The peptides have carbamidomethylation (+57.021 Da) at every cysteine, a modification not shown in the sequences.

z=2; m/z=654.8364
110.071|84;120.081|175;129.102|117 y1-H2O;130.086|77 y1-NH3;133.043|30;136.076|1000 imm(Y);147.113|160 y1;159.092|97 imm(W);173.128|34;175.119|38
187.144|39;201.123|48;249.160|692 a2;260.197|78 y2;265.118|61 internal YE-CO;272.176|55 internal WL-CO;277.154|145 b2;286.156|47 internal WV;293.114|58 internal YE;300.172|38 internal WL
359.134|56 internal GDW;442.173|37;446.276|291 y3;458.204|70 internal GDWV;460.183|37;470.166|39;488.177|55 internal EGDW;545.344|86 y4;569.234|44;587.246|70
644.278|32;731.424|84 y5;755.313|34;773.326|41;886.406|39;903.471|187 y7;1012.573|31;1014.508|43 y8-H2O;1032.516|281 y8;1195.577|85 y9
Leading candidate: LYEGDWVWLK (weak, 50%); IYEGDWVWLK (weak, 50%)
The sequence fits with Ile and with Leu.
Measured neutral mass: 1307.658 Da

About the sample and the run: The material is from Bos taurus. Peptides were generated by digestion with trypsin. Setup: Orbitrap Exploris 480, HCD.